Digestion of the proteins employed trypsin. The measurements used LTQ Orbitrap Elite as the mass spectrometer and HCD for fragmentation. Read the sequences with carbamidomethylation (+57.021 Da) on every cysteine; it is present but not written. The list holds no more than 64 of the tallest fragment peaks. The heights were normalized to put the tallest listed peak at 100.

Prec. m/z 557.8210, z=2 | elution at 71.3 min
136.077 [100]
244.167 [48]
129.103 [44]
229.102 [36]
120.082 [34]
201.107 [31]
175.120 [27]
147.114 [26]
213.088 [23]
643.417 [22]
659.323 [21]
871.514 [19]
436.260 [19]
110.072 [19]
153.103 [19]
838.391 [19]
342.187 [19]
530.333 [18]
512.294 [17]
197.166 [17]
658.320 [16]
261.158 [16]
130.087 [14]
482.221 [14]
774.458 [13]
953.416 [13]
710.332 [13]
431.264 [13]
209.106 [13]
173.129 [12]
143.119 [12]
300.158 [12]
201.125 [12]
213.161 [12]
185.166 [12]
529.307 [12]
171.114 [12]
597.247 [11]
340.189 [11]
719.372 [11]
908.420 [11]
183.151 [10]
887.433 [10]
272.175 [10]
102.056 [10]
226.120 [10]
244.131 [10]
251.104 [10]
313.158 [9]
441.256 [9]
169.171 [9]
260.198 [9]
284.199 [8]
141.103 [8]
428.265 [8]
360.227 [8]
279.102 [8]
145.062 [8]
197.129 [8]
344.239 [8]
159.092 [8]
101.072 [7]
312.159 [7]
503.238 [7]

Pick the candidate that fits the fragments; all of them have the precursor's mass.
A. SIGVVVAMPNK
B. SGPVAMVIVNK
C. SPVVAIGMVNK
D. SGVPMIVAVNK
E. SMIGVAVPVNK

D (SGVPMIVAVNK).

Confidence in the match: very strong
Peak annotations: 129.103 y1-H2O, 130.087 y1-NH3, 145.062 b2, 147.114 y1, 226.120 b3-H2O, 244.131 b3, 261.158 y2, 360.227 y3, 431.264 y4, 436.260 y8++, 530.333 y5, 643.417 y6, 774.458 y7, 871.514 y8
Likely co-fragmented peptide: YDGALDCFR, 2+, precursor 558.75. Ions: 175.120 y1, 279.102 b2, 482.221 y3, 597.247 y4, 710.332 y5, 838.391 y7, 953.416 y8